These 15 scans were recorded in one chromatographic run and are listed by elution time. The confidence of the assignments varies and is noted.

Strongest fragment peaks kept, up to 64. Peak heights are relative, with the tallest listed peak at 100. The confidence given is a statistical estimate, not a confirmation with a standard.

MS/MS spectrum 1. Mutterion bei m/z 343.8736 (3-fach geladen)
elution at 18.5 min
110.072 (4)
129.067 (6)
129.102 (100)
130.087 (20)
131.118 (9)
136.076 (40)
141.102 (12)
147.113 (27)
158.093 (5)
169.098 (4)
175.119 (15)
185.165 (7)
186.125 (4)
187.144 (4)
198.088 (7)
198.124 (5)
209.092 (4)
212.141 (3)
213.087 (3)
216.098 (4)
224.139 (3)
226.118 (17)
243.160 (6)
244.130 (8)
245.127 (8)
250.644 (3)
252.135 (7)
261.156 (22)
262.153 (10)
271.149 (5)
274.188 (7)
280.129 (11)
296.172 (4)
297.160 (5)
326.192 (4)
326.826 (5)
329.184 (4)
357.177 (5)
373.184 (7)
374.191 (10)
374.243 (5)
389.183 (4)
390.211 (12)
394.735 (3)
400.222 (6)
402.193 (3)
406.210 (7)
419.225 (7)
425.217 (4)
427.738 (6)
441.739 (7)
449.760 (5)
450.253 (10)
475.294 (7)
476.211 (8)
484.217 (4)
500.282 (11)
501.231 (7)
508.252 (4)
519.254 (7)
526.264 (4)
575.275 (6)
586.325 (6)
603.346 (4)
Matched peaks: 147.113 y1 +K, 261.156 y2 +N, 374.243 y3 +L, 603.346 y5 +QT, 394.735 y6²⁺ +K[Carbamidomethyl], 129.102 y1-H2O, 130.087 y1-NH3, 244.130 y2-NH3, 586.325 y5-NH3, 449.760 y7-H2O²⁺, 450.253 y7-NH3²⁺, 224.139 b2-H2O, 329.184 TLN internal
Candidate: LQK[Carbamidomethyl]QTLNK
Conf.: leaning, 80%
Other candidates: [Carbamidomethyl]-LQKQTLNK - doubtful, 10%
Too few site-determining ions to place the modification firmly.
Protein: Egg-specific protein (693022, Q17219)

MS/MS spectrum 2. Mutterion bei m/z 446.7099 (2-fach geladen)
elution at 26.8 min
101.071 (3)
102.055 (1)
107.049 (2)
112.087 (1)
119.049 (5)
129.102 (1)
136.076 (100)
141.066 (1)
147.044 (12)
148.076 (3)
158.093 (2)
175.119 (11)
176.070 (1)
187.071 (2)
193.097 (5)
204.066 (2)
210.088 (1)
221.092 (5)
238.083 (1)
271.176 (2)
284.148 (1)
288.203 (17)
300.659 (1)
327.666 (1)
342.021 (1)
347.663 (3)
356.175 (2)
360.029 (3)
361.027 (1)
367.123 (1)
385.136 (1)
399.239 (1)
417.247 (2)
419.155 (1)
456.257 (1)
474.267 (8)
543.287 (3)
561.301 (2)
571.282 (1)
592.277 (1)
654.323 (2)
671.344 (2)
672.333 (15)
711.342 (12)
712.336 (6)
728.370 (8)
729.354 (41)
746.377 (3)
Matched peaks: 175.119 y1 +R, 288.203 y2 +I, 417.247 y3 +E, 474.267 y4 +G, 561.301 y5 +S, 672.333 y6 +Q[Ammonia-loss], 729.354 y7 +G, 221.092 b2 +YG, 419.155 b4 +Q[Ammonia-loss]S, 158.093 y1-NH3, 271.176 y2-NH3, 399.239 y3-H2O, 456.257 y4-H2O, 543.287 y5-H2O, 654.323 y6-H2O, 327.666 y6-H2O²⁺, 711.342 y7-H2O, 356.175 y7-H2O²⁺, 193.097 a2, 187.071 GE internal, 385.136 Q[Ammonia-loss]SGE internal, 102.055 imm(E), 112.087 imm(R-NH3), 136.076 imm(Y)
Candidate: YGQ[Ammonia-loss]SGEIR
Conf.: leaning, 75%

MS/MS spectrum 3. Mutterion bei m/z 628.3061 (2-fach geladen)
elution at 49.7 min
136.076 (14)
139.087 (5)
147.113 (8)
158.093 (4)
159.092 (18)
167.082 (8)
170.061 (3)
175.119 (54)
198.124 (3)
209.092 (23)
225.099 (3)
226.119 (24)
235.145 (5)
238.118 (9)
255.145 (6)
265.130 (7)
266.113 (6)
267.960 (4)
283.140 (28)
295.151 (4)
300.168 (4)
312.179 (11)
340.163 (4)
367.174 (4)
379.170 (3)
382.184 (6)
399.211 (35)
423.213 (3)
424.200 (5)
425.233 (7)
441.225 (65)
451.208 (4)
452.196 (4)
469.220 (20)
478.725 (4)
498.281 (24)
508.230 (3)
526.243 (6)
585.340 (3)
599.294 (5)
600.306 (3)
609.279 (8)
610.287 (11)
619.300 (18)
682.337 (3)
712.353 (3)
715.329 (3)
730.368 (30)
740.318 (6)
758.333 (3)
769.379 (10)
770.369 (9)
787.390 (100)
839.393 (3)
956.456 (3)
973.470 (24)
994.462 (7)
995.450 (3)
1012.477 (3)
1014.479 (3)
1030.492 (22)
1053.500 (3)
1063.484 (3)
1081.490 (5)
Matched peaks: 175.119 y1 +R, 312.179 y2 +H, 399.211 y3 +S, 498.281 y4 +V, 730.368 y6 +TM, 787.390 y7 +G, 973.470 y8 +W, 1030.492 y9 +G, 226.119 b2 +KN[Ammonia-loss], 283.140 b3 +G, 469.220 b4 +W, 526.243 b5 +G, 758.333 b7 +TM, 1081.490 b10 +VSH, 158.093 y1-NH3, 295.151 y2-NH3, 382.184 y3-NH3, 712.353 y6-H2O, 769.379 y7-H2O, 770.369 y7-NH3, 478.725 y8-NH3²⁺, 1012.477 y9-H2O, 209.092 b2-NH3, 265.130 b3-H2O, 266.113 b3-NH3, 451.208 b4-H2O, 452.196 b4-NH3, 508.230 b5-H2O, 609.279 b6-H2O, 740.318 b7-H2O, 839.393 b8-H2O, 1063.484 b10-H2O, 198.124 a2, 255.145 a3, 441.225 a4, 1053.500 a10, 619.300 precursor-H2O²⁺, 225.099 SH internal, 159.092 imm(W)
Candidate: KN[Ammonia-loss]GWGTMVSHR
Conf.: tentative, 50%

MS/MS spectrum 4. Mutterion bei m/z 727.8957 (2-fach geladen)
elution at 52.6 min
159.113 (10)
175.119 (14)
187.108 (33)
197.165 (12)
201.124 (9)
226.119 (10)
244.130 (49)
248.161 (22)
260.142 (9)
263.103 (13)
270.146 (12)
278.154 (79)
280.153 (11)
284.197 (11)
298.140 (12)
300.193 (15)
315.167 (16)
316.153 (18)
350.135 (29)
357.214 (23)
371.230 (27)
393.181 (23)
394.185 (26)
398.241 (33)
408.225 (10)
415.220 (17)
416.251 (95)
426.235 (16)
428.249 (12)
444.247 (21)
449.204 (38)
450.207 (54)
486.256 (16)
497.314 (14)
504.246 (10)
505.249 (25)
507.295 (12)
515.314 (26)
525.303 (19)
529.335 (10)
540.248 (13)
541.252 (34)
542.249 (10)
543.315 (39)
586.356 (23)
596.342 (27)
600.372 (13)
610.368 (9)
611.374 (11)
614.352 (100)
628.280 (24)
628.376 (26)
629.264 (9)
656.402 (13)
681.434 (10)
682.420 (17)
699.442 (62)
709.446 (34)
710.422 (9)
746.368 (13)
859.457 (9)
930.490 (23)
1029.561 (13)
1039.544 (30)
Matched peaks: 248.161 y2 +TK, 416.251 y4 +PA, 746.368 y7 +SQD, 859.457 y8 +I, 930.490 y9 +A, 1029.561 y10 +V, 244.130 b2 +KD, 426.235 b4 +S[Dehydrated]L, 525.303 b5 +V, 596.342 b6 +A, 1039.544 b10, 398.241 y4-H2O, 226.119 b2-H2O, 408.225 b4-H2O, 507.295 b5-H2O, 270.146 PAT internal, 284.197 LVA internal, 298.140 DS[Dehydrated]L internal, 371.230 VAIS internal
Candidate: KDS[Dehydrated]LVAISQDPATK
Conf.: leaning, 65%
Other candidates: KD[Dehydrated]SLVAISQDPATK - doubtful, 20%
Too few site-determining ions to place the modification firmly.

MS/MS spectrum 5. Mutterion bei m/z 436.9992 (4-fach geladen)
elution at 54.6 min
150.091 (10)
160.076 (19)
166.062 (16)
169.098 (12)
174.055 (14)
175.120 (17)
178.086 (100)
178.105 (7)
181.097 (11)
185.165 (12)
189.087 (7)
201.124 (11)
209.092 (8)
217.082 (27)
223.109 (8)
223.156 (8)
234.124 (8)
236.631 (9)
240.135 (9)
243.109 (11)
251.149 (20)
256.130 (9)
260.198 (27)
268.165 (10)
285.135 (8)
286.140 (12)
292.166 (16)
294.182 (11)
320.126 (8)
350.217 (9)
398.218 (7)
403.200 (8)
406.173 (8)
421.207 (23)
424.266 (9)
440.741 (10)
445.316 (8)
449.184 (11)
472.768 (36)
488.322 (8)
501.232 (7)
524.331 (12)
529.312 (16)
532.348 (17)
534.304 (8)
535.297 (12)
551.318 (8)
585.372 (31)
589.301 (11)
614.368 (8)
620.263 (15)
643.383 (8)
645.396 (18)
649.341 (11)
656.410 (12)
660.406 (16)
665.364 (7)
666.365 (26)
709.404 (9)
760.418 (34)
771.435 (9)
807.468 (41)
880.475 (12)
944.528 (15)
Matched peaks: 260.198 y2 +LK, 445.316 y3 +K[Carbamidomethyl], 223.156 y3²⁺, 532.348 y4 +S, 660.406 y5 +Q, 807.468 y6 +F, 944.528 y7 +H, 472.768 y7²⁺, 529.312 y8²⁺ +I, 614.368 y10²⁺ +AV, 292.166 b2 +YK, 421.207 b3 +E, 589.301 b5 +PA, 643.383 y5-NH3, 403.200 b3-H2O, 501.232 b4-NH3, 268.165 PAV internal, 350.217 VIH internal, 398.218 IHF internal
Candidate: YKEPAVIHFQSK[Carbamidomethyl]LK
Conf.: leaning, 75%

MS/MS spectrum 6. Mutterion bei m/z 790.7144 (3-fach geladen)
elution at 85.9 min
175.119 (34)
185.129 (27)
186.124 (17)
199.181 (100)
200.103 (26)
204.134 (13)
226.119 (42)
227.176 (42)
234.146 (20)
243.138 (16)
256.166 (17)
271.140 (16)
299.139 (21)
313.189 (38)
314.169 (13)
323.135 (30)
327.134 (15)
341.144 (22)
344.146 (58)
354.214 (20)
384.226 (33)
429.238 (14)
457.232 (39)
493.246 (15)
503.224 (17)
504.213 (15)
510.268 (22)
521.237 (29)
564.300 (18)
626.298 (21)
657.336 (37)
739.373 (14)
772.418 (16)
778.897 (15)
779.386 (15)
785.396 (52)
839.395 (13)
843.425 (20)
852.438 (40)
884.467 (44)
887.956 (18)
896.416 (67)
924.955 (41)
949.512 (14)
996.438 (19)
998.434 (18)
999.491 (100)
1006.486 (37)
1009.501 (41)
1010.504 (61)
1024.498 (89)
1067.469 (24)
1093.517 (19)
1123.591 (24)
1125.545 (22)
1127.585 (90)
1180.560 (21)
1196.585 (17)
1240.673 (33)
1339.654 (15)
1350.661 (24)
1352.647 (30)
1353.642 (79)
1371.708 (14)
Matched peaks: 175.119 y1 +R, 510.268 y4 +TYA, 657.336 y5 +F, 785.396 y6 +Q, 884.467 y7 +V, 999.491 y8 +D, 1127.585 y9 +K, 564.300 y9²⁺, 1240.673 y10 +I, 1371.708 y11 +M, 778.897 y13²⁺ +AN, 843.425 y14²⁺ +E, 924.955 y15²⁺ +Y, 1006.486 y16²⁺ +Y, 521.237 b4, 998.434 b8, 493.246 y4-NH3, 341.144 b3-NH3, 503.224 b4-H2O, 504.213 b4-NH3, 1352.647 b11-H2O, 1353.642 b11-H2O+i
Candidate: DNKYYEANMIKDVQFTYAR picked at isotope +1
Conf.: confident, 99%
PTMs: none; Chemical formula: C106H157N27O33S; Protein: Vitellogenin (A0A8R2M827); Residues whose order the peaks leave open: D1-K3, A7-N8, T16-A18

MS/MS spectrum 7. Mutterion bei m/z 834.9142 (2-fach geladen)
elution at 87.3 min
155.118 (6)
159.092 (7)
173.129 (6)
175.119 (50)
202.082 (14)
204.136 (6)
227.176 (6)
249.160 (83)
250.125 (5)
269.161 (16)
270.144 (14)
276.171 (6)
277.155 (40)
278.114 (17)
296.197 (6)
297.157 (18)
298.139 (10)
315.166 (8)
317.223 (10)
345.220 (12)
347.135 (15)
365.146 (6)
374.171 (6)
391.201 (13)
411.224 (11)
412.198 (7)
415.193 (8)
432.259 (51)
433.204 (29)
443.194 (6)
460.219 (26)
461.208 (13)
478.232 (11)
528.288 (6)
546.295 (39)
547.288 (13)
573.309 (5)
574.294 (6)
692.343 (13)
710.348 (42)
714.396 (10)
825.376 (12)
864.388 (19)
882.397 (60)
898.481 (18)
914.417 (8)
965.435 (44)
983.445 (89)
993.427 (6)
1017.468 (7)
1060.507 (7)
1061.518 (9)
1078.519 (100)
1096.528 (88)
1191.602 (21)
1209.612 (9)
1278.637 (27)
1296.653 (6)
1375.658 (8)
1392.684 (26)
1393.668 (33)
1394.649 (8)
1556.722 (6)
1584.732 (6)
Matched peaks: 175.119 y1 +R, 432.259 y4 +SAV, 547.288 y5 +D, 710.348 y6 +Y, 825.376 y7 +D, 882.397 y8 +G, 965.435 y9 +T[Dehydrated], 1078.519 y10 +L, 1191.602 y11 +I, 1278.637 y12 +S, 1392.684 y13 +N, 277.155 b2 +LY, 391.201 b3 +N, 478.232 b4 +S, 692.343 y6-H2O, 864.388 y8-H2O, 1060.507 y10-H2O, 1375.658 y13-NH3, 374.171 b3-NH3, 460.219 b4-H2O, 461.208 b4-NH3, 573.309 b5-H2O, 574.294 b5-NH3, 249.160 a2, 202.082 NS internal, 227.176 IL internal, 278.114 YN internal, 297.157 NSI-H2O internal, 315.166 NSI internal, 347.135 YNS-H2O internal, 365.146 YNS internal, 1061.518 y10-H2O+i
Candidate: LYNSILT[Dehydrated]GDYDSAVR
Conf.: fairly confident, 85%
PTMs: dehydration on T7; Chemical formula: C74H113N19O25; Residues whose order the peaks leave open: L1-Y2, S12-V14

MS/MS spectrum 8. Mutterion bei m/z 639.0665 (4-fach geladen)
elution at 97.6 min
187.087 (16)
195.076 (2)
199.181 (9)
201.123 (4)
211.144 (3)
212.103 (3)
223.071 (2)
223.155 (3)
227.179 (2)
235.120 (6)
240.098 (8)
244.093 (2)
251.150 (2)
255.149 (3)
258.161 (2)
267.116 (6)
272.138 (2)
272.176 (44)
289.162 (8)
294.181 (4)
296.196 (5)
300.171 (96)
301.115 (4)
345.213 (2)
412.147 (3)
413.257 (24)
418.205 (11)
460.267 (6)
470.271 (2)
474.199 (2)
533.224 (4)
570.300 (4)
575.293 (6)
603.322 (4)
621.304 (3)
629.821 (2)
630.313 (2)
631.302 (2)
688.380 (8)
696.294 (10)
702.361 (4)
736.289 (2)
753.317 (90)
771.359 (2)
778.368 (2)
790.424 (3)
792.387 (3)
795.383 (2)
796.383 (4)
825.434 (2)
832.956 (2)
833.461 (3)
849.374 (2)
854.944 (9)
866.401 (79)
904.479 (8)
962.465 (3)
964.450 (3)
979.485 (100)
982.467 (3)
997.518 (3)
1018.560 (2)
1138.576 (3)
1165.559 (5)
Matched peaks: 460.267 y3 +WVR, 575.293 y4 +D, 688.380 y5 +I, 825.434 y6 +H, 790.424 y12²⁺, 854.944 y13²⁺ +E, 570.300 y13³⁺, 904.479 y14²⁺ +V, 603.322 y14³⁺, 997.518 y15²⁺ +W, 1138.576 y18-H2O²⁺, 240.098 b2-H2O, 412.147 b4-H2O
Candidate: EQGDQWVEENRLELHIDWVR picked at isotope +2
Conf.: fairly confident, 90%
PTMs: none; Chemical formula: C112H167N33O36; Protein: Protein SEC13 homolog (101741617, A0A8R2ANM5); Residues whose order the peaks leave open: E1-Q5, E9-L14, W18-R20

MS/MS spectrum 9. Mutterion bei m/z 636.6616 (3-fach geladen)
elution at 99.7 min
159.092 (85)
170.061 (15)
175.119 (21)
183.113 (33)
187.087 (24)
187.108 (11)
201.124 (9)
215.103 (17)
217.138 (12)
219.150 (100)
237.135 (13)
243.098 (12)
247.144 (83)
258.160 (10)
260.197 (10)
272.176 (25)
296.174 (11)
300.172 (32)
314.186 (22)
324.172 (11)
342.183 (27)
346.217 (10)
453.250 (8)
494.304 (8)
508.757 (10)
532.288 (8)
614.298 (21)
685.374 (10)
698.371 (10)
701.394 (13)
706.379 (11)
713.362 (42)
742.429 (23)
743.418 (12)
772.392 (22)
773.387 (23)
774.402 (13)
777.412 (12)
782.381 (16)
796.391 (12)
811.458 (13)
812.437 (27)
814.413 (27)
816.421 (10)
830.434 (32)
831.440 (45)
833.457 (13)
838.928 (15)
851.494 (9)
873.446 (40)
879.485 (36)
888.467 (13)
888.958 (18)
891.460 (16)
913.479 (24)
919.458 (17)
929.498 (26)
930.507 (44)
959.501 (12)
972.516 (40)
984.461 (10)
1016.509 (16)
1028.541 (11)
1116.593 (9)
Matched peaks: 260.197 y2 +IK, 494.304 y4 +SF, 772.392 y6 +YD, 919.458 y7 +F, 1016.509 y8 +P, 508.757 y8²⁺, 296.174 b5²⁺, 706.379 b6 +D, 777.412 b7 +A, 891.460 b8 +N, 258.160 b2-H2O, 873.446 b8-H2O
Candidate: KFITTDANPFYDSFIK picked at isotope +1
Conf.: fairly confident, 90%
PTMs: none; Chemical formula: C91H131N19O26; Protein: leucine--tRNA ligase (A0A8R2M102); Residues whose order the peaks leave open: K1-T5, Y11-D12, S13-F14, I15-K16

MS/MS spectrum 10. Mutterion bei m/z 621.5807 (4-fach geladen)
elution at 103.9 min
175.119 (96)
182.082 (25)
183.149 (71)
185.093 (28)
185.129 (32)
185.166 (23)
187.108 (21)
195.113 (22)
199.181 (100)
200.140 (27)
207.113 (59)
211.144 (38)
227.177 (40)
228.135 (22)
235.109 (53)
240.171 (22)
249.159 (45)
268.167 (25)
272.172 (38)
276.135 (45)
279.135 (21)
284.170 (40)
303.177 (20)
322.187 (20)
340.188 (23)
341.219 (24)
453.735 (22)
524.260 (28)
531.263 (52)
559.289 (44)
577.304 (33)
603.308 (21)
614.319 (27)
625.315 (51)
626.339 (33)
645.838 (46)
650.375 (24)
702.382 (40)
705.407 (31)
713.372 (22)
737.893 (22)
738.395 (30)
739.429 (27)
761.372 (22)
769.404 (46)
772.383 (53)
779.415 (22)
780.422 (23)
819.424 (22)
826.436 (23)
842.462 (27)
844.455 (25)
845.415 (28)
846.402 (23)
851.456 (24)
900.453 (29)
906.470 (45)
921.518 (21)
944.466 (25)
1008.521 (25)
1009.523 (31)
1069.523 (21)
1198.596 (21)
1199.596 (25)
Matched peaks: 284.170 y2 +HK, 769.404 y7, 906.470 y8 +H, 453.735 y8²⁺, 645.838 y12²⁺, 702.382 y13²⁺ +I, 737.893 y14²⁺ +A, 819.424 y15²⁺ +Y, 276.135 b2 +FQ, 577.304 b5 +TTV, 844.455 b8 +PGI, 705.407 y7-CH4SO, 842.462 y8-CH4SO, 559.289 b5-H2O, 713.372 b7-H2O, 826.436 b8-H2O, 268.167 PGI internal, 322.187 LAH internal, 738.395 y14²⁺+i
Candidate: FQTTVPGIYAIGDVIHGPM[Oxidation]LAHK picked at isotope +2
Conf.: fairly confident, 85%
PTMs: oxidation on M19; Chemical formula: C114H177N29O31S; Residues whose order the peaks leave open: F1-Q2, T3-V5, P6-I8, G12-I15, G17-A21, H22-K23

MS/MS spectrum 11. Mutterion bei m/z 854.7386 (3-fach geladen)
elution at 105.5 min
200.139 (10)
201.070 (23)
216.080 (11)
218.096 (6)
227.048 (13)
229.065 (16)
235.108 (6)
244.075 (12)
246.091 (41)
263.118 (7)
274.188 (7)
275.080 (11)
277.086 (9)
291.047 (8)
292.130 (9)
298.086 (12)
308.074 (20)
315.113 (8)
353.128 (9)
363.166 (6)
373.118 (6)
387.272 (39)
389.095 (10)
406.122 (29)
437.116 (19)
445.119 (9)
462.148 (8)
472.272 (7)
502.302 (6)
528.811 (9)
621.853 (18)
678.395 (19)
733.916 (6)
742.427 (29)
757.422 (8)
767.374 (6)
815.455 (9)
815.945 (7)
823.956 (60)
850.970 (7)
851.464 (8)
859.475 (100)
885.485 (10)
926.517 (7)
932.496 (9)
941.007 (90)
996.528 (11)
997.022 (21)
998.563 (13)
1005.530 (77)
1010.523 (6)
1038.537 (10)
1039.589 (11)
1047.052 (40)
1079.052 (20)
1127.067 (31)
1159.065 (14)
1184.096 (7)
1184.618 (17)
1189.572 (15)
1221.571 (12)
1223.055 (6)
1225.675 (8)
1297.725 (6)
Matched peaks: 274.188 y2 +VR, 387.272 y3 +I, 502.302 y4 +D, 1079.052 y17²⁺, 1159.065 y18²⁺ +C[Carbamidomethyl], 246.091 b2 +MN, 406.122 b3 +C[Carbamidomethyl], 757.422 y7-NH3, 885.485 y8-NH3, 998.563 y9-NH3, 1297.725 y11-NH3, 229.065 b2-NH3, 389.095 b3-NH3, 218.096 a2, 363.166 AYQ internal
Candidate: MNC[Carbamidomethyl]M[Carbamidomethyl]EYAYQLWLQGSKDIVR
Conf.: doubtful, 20%
Other candidates: MNC[Carbamidomethyl]ME[Carbamidomethyl]YAYQLWLQGSKDIVR - doubtful, 15%
Too few site-determining ions to place the modification firmly.

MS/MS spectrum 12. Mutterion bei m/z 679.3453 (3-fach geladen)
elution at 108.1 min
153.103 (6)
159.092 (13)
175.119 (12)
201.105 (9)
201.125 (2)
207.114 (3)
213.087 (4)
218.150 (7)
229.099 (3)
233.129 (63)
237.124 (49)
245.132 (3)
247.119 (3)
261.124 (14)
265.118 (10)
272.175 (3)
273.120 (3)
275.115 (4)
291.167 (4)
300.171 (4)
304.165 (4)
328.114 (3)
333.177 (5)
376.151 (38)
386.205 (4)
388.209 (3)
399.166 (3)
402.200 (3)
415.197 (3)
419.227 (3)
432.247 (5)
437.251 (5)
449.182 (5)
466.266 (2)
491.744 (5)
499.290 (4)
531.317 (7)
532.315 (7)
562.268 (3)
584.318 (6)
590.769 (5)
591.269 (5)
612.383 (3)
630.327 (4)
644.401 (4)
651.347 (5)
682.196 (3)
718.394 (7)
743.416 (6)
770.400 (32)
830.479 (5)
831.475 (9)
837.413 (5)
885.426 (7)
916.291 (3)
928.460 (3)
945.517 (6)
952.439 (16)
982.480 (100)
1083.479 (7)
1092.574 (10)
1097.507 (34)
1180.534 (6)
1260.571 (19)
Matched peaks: 218.150 y2 +AK, 466.266 y4 +FT, 651.347 y6 +GQ, 837.413 y8 +GE, 952.439 y9 +N[Deamidated], 1083.479 y10 +M, 1180.534 y11 +P, 590.769 y11²⁺, 201.125 b2 +LS, 386.205 b4 +GQ, 499.290 b5 +L, 743.416 b7 +LM, 591.269 y11²⁺+i
Candidate: LSGQLLMLPMN[Deamidated]GEGQFTAK
Conf.: fairly confident, 90%
PTMs: deamidation on N11; Chemical formula: C89H146N22O28S2; Protein: Hemolymph juvenile hormone binding protein (A0A8R1WFH9); Residues whose order the peaks leave open: L1-S2, G3-Q4, L6-M7, G12-E13, G14-Q15, F16-T17, A18-K19

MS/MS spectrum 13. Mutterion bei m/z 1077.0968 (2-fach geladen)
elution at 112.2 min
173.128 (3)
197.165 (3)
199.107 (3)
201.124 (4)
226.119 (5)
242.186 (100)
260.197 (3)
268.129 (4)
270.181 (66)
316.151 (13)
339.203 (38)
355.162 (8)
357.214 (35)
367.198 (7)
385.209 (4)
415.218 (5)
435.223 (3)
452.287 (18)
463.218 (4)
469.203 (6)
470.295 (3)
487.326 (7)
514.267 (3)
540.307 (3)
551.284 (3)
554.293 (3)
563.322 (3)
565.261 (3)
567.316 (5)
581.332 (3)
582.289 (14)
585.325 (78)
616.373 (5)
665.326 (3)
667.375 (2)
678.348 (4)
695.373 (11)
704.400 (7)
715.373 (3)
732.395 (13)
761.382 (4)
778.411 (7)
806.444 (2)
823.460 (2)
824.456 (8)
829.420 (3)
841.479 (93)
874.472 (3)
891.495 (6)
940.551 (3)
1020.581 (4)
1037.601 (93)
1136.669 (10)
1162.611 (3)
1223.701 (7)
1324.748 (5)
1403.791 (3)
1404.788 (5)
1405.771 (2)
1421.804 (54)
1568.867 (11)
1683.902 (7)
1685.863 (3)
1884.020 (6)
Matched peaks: 260.197 y2 +IK, 487.326 y4 +NL, 616.373 y5 +E, 841.479 y7 +PQ, 940.551 y8 +V, 1037.601 y9 +P, 1136.669 y10 +V, 1223.701 y11 +S, 1324.748 y12 +T, 1421.804 y13 +P, 1568.867 y14 +F, 1683.902 y15 +D, 1884.020 y17 +SL, 270.181 b2 +[Carbamidomethyl]-IV, 357.214 b3 +S, 470.295 b4 +L, 585.325 b5 +D, 732.395 b6 +F, 824.456 y7-NH3, 1020.581 y9-NH3, 1403.791 y13-H2O, 1404.788 y13-NH3, 339.203 b3-H2O, 452.287 b4-H2O, 567.316 b5-H2O, 242.186 a2, 704.400 a6, 173.128 SL-CO internal, 199.107 PT internal, 201.124 SL internal, 226.119 PQ internal, 316.151 SLD internal, 355.162 PQE internal, 385.209 PTSV internal, 415.218 VSLD internal, 463.218 SLDF internal, 469.203 PQEN internal, 551.284 PVPQE internal, 581.332 PTSVPV internal, 582.289 PQENL internal, 665.326 PVPQEN internal, 695.373 PQENLI internal
Candidate: [Carbamidomethyl]-IVSLDFPTSVPVPQENLIK
Conf.: leaning, 70%

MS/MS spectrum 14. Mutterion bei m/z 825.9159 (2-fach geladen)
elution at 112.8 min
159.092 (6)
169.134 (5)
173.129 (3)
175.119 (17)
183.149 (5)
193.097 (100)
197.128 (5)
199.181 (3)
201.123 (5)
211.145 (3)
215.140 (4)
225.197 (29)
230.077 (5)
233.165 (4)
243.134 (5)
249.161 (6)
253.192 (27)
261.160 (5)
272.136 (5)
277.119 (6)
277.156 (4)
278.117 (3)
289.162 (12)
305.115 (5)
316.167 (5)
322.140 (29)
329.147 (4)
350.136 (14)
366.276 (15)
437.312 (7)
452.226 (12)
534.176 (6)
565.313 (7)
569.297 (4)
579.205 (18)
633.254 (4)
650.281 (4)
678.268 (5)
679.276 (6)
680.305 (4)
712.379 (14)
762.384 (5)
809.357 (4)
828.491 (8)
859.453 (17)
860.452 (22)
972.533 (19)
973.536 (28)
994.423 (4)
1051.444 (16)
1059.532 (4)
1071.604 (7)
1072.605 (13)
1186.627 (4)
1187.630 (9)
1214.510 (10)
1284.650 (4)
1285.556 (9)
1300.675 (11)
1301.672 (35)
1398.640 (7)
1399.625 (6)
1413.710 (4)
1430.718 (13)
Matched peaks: 175.119 y1 +R, 289.162 y2 +N, 680.305 y5 +FED, 994.423 y8 +GQE, 1051.444 y9 +G, 1214.510 y10 +Y, 1285.556 y11 +A, 1398.640 y12 +L, 253.192 b2 +[Delta:H(2)C(2)]-LL, 366.276 b3 +L, 437.312 b4 +A, 272.136 y2-NH3, 225.197 a2
Candidate: [Delta:H(2)C(2)]-LLLAYGGQEFEDNR
Conf.: fairly confident, 85%
PTMs: an acetaldehyde adduct on the N-terminus; Protein: glutathione transferase (GST sigma, Q5CCJ4); Residues whose order the peaks leave open: L1-L2, G7-E9, F10-D12

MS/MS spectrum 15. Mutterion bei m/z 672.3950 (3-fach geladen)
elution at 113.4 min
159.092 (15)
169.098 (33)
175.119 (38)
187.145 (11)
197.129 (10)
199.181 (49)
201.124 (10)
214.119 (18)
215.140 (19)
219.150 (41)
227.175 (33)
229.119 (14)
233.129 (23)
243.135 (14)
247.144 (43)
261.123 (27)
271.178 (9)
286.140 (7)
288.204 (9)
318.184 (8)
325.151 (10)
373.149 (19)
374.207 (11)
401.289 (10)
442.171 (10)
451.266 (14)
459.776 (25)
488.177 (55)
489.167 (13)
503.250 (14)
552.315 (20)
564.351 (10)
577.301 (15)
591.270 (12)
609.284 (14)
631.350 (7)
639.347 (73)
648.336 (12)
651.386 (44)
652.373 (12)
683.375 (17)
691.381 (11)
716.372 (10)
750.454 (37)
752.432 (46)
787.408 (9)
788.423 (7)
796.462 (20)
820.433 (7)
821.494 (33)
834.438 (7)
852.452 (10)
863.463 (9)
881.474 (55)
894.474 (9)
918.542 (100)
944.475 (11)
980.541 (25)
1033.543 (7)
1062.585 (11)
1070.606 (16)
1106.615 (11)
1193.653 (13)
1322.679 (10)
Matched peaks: 175.119 y1 +R, 288.204 y2 +I, 401.289 y3 +I, 564.351 y4 +Y, 651.386 y5 +S, 750.454 y6 +V, 821.494 y7 +A, 918.542 y8 +P, 459.776 y8²⁺, 1106.615 y10 +ST, 227.175 b2 +LI, 683.375 b7, 796.462 b8 +I, 271.178 y2-NH3, 451.266 y8-NH3²⁺, 199.181 a2, 286.140 N[Deamidated]GI internal, 631.350 PAVSYI internal
Candidate: LIVGQN[Deamidated]GILSTPAVSYIIR
Conf.: leaning, 70%
Other candidates: LIVGQ[Deamidated]NGILSTPAVSYIIR - doubtful, 15%
Protein: phosphoglucomutase (alpha-D-glucose-1,6-bisphosphate-dependent) (A0A8R2ANZ7)

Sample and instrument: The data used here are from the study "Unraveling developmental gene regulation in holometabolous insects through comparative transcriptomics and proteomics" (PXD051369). The sample originates from Bombyx mori. Sample conditions: material: whole animal; time: egg, freshly laid (white); stage: egg. The sample was digested using trypsin. Acquisition: HCD on Orbitrap Exploris 480.